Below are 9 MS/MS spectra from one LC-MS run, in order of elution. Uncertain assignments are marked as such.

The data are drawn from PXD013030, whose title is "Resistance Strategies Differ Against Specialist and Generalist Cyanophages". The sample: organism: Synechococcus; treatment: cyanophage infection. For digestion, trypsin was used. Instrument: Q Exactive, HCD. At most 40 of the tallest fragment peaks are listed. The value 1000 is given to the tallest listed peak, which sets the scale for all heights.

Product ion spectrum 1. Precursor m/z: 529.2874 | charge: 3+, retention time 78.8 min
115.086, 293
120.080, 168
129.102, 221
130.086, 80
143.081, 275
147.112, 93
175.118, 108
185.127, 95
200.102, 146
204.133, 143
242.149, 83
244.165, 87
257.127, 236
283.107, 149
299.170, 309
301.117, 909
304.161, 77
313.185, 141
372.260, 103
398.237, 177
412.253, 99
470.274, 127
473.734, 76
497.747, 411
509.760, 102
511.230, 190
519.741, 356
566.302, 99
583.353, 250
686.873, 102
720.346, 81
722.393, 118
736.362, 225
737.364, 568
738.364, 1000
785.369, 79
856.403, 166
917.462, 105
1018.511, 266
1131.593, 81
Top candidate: AAAGALITN[Deamidated]TNSQPKK
Posterior probability: 45%
Alternative assignments: AAAGALITNTN[Deamidated]SQPKK (35%); AAAGALITNTNSQ[Deamidated]PKK (5%)
The doubt is over which residue is modified.
Peak labels (top candidate): a2 115.086 | b2 143.081 | y9 1018.511 | y1-H2O 129.102 | int AAG 200.102 | int AGAL 313.185 | y14++ 722.393 | y8 917.462 | y3 372.260 | y13++ 686.873 | y9++ 509.760 | y10++ 566.302 | y1 147.112 | y4-NH3++ 242.149 | y10 1131.593 | y1-NH3 130.086

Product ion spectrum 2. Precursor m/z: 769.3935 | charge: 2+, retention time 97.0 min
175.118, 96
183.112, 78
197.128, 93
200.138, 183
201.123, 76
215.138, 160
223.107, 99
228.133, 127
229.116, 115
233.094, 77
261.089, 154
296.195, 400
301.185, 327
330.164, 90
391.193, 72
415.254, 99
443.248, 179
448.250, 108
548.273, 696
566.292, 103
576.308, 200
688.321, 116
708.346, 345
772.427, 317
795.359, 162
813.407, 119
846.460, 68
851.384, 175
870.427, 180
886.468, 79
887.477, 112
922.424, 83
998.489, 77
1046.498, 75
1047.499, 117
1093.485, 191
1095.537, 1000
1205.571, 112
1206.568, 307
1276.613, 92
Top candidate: LTVEPGAGPANTEPK[Carbamidomethyl]
Posterior probability: 30%
Alternative assignments: LTVEPGAGPANTE[Carbamidomethyl]PK (5%)
The doubt is over which residue is modified.
Peak labels (top candidate): y11 1095.537 | y11++ 548.273 | b3-H2O 296.195 | y2 301.185 | y12-H2O 1206.568 | y8 870.427 | b4 443.248 | b2 215.138 | y7 813.407 | int VE 229.116 | a4 415.254 | b2-H2O 197.128 | int TVE 330.164 | int TV-H2O 183.112 | y10 998.489 | int TV 201.123

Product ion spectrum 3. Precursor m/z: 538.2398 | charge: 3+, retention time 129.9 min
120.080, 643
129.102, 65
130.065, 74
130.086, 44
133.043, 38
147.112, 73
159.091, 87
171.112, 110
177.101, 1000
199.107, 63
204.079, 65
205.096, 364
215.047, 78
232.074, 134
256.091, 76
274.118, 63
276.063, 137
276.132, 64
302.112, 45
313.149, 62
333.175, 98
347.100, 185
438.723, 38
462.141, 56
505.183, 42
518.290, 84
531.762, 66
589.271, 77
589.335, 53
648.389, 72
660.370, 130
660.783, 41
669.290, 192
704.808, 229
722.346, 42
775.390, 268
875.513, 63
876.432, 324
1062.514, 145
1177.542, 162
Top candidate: GFAC[Carbamidomethyl]DWTDAAK[Carbamidomethyl]GEK
Posterior probability: 70%
Alternative assignments: GFAC[Carbamidomethyl]DWTDAAKGE[Carbamidomethyl]K (5%)
The doubt is over which residue is modified.
Peak labels (top candidate): a2 177.101 | imm. F 120.080 | b2 205.096 | y8 876.432 | y7 775.390 | y12++ 704.808 | int AC[Carbamidomethyl]D 347.100 | y10 1177.542 | y9 1062.514 | int C[Carbamidomethyl]D 276.063 | int AC[Carbamidomethyl] 232.074 | y6 660.370 | y3 333.175 | imm. W 159.091 | y4 518.290 | y10++ 589.271 | y1 147.112 | y9++ 531.762 | int AC[Carbamidomethyl]-CO 204.079 | y1-H2O 129.102 | b3 276.132 | int DW-CO 274.118 | int C[Carbamidomethyl]DW 462.141 | int DW 302.112 | y1-NH3 130.086 | y11-NH3++ 660.783 | y8++ 438.723 | imm. C(cam) 133.043

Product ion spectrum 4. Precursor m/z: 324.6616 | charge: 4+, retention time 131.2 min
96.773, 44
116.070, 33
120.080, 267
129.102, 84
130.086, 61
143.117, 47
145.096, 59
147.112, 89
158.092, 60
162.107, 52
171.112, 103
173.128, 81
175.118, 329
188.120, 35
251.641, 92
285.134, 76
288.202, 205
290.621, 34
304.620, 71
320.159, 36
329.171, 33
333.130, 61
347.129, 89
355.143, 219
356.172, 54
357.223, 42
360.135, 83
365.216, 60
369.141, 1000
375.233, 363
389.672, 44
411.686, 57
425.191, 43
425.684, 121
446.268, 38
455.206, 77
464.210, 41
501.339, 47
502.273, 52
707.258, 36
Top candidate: TAPVGGSELASLR with a calcium ion in place of two protons (+37.947 Da) (unlocalised)
Posterior probability: 40%
Peak labels: y3 375.233 | y1 175.118 | y2 288.202 | y9-H2O++ 455.206 | y1-NH3 158.092 | a2 145.096 | y3-H2O 357.223 | y9++ 464.210 | y4 446.268 | p-H2O++++ 320.159 | y3++ 188.120

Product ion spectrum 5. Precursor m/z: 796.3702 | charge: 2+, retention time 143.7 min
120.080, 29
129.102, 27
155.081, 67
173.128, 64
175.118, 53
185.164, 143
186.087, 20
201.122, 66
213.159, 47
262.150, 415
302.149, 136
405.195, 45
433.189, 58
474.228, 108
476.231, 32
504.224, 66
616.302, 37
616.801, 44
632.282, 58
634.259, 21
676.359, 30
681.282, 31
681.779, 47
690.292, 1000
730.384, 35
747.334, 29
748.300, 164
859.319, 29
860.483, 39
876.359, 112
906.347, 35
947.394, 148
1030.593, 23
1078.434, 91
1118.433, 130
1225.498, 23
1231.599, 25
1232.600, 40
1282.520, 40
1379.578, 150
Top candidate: VIPGFMAQGGC[Carbamidomethyl]PN[Deamidated]SR
Posterior probability: 99%
Peak labels: y13++ 690.292 | y2 262.150 | y7 748.300 | y13 1379.578 | y9 947.394 | a2 185.164 | int PGF 302.149 | y8 876.359 | y4 474.228 | y10 1078.434 | int PG 155.081 | int PGFMA 504.224 | int PGFMAQ 632.282 | int PGFM 433.189 | y1 175.118 | y13-NH3++ 681.779 | b2 213.159 | y12 1282.520 | y13-H2O++ 681.282 | imm. F 120.080 | y11 1225.498 | y5 634.259 | int QG 186.087

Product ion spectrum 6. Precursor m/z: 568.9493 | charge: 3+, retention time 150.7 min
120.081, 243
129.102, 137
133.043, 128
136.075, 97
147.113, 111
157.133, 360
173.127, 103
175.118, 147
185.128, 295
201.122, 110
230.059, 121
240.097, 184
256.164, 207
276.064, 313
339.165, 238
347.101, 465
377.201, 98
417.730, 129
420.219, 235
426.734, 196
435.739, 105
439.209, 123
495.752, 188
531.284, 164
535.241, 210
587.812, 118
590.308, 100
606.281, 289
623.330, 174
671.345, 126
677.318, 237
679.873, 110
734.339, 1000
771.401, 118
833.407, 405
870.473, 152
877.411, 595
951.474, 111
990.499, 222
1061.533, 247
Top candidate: C[Carbamidomethyl]DALAIAIGTSH[Carbamidomethyl]GAYK
Posterior probability: 65%
Peak labels: y8 877.411 | b3 347.101 | b2 276.064 | y10 1061.533 | y4-H2O 420.219 | y9 990.499 | int ALA 256.164 | y9++ 495.752 | y12++ 623.330 | y1-H2O 129.102 | a1 133.043 | y8++ 439.209 | y11++ 587.812 | y1 147.113 | y13++ 679.873 | imm. Y 136.075

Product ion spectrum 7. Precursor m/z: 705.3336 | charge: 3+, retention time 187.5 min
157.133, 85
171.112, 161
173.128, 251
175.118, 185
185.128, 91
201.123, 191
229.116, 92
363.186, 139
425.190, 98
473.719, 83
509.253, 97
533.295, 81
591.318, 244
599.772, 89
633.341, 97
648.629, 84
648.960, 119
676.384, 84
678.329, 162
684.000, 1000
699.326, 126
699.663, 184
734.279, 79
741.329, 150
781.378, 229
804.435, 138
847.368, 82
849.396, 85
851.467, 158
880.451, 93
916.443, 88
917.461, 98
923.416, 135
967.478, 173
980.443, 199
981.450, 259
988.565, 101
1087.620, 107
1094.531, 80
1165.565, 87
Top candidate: GIVNNLAEPVFSSDTPM[Oxidation]IR, carrying a calcium ion in place of two protons (+37.947 Da) at an undetermined site
Posterior probability: 35%
Peak labels: p-CH4SO+++ 684.000 | y1 175.118 | p-NH3+++ 699.663 | b2 171.112 | p-H2O+++ 699.326 | y17+++ isotope 648.960 | y5 633.341 | y17+++ 648.629

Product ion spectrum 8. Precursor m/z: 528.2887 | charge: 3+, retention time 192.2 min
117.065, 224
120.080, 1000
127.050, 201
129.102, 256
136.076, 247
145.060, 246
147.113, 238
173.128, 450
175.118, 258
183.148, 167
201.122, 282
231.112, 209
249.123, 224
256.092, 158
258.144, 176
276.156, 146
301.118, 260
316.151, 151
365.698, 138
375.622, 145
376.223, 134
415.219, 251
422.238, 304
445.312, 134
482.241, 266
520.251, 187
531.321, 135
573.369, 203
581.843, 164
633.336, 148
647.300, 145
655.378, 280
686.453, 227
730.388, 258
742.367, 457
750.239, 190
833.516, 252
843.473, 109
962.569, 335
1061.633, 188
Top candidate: GSEFTVEFLQK[Carbamidomethyl]LK
Posterior probability: 75%
Peak labels: imm. F 120.080 | int TV-CO 173.128 | y7 962.569 | int TV 201.122 | y10++ 655.378 | y1-H2O 129.102 | y6 833.516 | b2 145.060 | y1 147.113 | y5 686.453 | int FT 249.123 | a2 117.065 | int FT-H2O 231.112 | y4 573.369 | b2-H2O 127.050 | y8 1061.633 | y9++ 581.843 | b3-H2O 256.092 | y8++ 531.321 | y3 445.312

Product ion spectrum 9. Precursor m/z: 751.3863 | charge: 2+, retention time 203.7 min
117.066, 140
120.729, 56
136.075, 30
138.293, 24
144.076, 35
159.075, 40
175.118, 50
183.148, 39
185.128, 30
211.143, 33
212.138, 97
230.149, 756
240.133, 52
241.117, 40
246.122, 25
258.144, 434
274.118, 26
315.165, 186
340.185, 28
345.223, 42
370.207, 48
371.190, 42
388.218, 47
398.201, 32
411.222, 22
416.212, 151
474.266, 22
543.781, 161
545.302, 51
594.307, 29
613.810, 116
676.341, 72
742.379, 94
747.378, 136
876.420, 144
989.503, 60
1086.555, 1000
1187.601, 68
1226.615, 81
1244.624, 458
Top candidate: [Carbamidomethyl]-SLGTPLEAMAEAVR
Posterior probability: 45%
Peak labels: y10 1086.555 | a2 230.149 | y12 1244.624 | b2 258.144 | b3 315.165 | y10++ 543.781 | b4 416.212 | y8 876.420 | a1 117.066 | y7 747.378 | y12-H2O++ 613.810 | p-H2O++ 742.379 | y12-H2O 1226.615 | y6 676.341 | y11 1187.601 | y9 989.503 | b2-H2O 240.133 | y5 545.302 | y1 175.118 | a4 388.218 | y3 345.223 | int AEAV 371.190 | int GT 159.075 | int PL-CO 183.148 | int PL 211.143 | b4-H2O 398.201 | y11++ 594.307 | int PLE 340.185 | int PLEA 411.222 | y4 474.266